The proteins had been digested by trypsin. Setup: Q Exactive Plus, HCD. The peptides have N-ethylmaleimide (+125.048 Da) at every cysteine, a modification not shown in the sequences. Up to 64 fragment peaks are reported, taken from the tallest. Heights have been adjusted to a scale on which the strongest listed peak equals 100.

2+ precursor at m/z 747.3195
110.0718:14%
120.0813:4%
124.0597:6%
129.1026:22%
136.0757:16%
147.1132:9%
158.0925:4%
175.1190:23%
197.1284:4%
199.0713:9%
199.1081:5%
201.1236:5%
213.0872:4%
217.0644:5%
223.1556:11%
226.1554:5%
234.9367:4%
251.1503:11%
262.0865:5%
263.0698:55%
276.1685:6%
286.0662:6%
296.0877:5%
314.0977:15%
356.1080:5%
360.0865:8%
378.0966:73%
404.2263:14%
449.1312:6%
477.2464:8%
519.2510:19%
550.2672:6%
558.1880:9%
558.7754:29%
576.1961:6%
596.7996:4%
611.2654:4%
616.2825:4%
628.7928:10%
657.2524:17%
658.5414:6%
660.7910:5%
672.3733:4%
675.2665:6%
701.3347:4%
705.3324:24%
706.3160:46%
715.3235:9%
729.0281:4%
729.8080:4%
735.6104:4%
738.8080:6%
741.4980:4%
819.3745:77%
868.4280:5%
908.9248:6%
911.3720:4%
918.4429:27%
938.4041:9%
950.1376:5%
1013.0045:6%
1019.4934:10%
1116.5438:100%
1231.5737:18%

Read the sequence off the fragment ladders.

Taking the precursor at m/z 747.3195 with its charge of 2+, we get a neutral mass of 1492.624 Da.

y series (read from the C-terminus; start 19.018, water plus a proton):
y1 175.1190: +156.1012 = R
y2 276.1685: +101.0495 = T
y3 404.2263: +128.0578 = Q
y4 519.2510: +115.0247 = D
y5 705.3324: +186.0814 = W
y6 819.3745: +114.0421 = N
y7 918.4429: +99.0684 = V
y8 1019.4934: +101.0505 = T
y9 1116.5438: +97.0504 = P
y10 1231.5737: +115.0299 = D
Last y ion to MH+: 262.06 = a gap consistent with D + M(+15.99)

b series, N-terminal residue first, counted from a proton (1.007):
b2 263.0698: +262.0625 = a gap consistent with D + M(+15.99), or M + M
b3 378.0966: +115.0268 = D
b5 576.1961: +198.0995 = a gap consistent with P + T
b6 675.2665: +99.0704 = V

Reading, N- to C-terminus: [gap 262.0625]DPTVNWDQTR (unresolved stretches are given as masses).

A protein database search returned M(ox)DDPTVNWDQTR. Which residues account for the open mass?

262.0625 Da is M(ox)D, whose residues add up to 262.062.
Total: 1492.625 Da calculated, 1492.624 Da from the precursor.

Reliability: confident
Fragment matches:
y_9	1116.5438
y_6	819.3745
b_3	378.0966
b_2	263.0698
y_9(2+)	558.7754
y_7	918.4429
y_5	705.3324
y_1	175.1190
y_4	519.2510
y_10	1231.5737
b_6-H2O	657.2524
b_3-CH4SO	314.0977
y_3	404.2263
y_8	1019.4934
prec-CH4SO(2+)	715.3235
b_2-CH4SO	199.0713
b_5-H2O	558.1880
b_3-H2O	360.0865
y_2	276.1685
prec-NH3(2+)	738.8080
y_9-NH3(2+)	550.2672
b_6	675.2665
b_5	576.1961
int(TV)	201.1236
int(PT)	199.1081
b_6-CH4SO	611.2654
y_1-NH3	158.0925
int(DP)	213.0872